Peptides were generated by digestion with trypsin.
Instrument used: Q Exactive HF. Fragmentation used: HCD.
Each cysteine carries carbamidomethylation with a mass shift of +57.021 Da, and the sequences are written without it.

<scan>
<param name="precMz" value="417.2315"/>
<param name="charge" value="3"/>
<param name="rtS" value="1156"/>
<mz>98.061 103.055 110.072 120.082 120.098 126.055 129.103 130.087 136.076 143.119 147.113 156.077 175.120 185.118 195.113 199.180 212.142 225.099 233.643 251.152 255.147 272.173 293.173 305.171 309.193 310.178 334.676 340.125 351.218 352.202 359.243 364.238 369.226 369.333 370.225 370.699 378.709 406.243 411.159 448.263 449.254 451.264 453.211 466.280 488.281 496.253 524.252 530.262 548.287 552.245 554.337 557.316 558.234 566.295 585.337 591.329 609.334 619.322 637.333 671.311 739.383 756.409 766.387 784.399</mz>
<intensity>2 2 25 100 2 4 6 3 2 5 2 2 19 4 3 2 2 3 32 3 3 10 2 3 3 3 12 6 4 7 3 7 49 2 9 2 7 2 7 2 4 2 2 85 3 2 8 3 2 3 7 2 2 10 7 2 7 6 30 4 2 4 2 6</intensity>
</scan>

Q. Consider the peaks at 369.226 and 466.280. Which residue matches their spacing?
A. Observed 97.054, residue mass 97.053, matched to proline (P).

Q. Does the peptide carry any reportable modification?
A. No modifications to list.

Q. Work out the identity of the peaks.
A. y1 +R 175.120, y2 +P 272.173, y3 +P 369.226, y3^2 185.118, y4 +P 466.280, y4^2 233.643, b3 +LLH 364.238, b4 +S 451.264, b5 +D 566.295, b6 +A 637.333, b7 +F 784.399, y2-NH3 255.147, y3-H2O 351.218, y3-NH3 352.202, y4-NH3 449.254, b5-H2O 548.287, b6-H2O 619.322, b7-H2O 766.387, a2 199.180, a6 609.334, a7 756.409, int PP 195.113, int HS 225.099, int LH 251.152, int HSD 340.125, int LHSD 453.211, Imm-H 110.072, Imm-F 120.082

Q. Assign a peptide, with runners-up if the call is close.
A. LLHSDAFPPPR
Match confidence: secure, 99%
Competing matches: none

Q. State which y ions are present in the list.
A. y1, y2, y3 and y4.